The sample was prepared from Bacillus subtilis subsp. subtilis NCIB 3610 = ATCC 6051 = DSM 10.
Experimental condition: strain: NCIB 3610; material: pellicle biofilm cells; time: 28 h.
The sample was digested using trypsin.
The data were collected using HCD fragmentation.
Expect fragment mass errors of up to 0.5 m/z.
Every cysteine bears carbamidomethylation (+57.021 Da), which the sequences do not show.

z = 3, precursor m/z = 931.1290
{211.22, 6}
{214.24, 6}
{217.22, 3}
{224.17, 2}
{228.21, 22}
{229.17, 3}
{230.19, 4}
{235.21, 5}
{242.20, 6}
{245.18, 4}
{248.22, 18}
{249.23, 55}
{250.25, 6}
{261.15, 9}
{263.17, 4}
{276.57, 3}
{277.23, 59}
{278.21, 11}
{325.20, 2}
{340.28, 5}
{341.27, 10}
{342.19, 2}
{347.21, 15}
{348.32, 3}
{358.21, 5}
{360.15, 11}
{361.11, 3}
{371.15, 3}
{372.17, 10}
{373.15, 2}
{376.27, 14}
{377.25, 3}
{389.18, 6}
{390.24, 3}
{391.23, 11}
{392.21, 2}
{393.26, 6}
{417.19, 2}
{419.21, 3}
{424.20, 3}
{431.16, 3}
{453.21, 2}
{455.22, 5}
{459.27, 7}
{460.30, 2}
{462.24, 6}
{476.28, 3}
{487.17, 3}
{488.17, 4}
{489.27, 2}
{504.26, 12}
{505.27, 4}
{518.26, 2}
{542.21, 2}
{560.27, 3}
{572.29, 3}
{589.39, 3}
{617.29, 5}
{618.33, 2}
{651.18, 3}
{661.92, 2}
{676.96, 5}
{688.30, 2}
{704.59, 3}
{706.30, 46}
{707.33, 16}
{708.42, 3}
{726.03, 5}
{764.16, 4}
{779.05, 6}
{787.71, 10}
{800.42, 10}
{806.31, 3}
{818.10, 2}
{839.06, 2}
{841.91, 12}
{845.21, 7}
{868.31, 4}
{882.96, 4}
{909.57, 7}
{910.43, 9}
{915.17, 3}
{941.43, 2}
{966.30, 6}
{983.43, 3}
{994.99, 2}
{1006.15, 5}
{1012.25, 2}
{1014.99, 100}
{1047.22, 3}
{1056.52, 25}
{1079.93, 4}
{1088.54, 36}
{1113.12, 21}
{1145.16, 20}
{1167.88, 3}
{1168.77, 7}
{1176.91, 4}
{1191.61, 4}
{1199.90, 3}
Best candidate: LYVQIM[+15.9949]PLEDANTYRFDPFDVTK
Conf.: high, 99%
Mods: oxidation on M6
Molecular formula: C128H191N29O39S
Monoisotopic mass: 2790.3575 Da
Error: +2.8 ppm
Share of listed intensity explained: 33%
Cleavages seen: 10 of 22
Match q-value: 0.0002
From protein: Vegetative catalase (katA, P26901)
Measured neutral mass: 2790.365 Da
Labelled peaks:
mz,ion
277.23,b2
249.23,a2
706.30,y6
248.22,y2
707.33,y6 iso1
347.21,y3
376.27,b3
504.26,b4
787.71,y13^2
909.57,y15^2
462.24,y4
358.21,b3-H2O
617.29,b5
230.19,y2-H2O
505.27,b4 iso1
377.25,b3 iso1
618.33,b5 iso1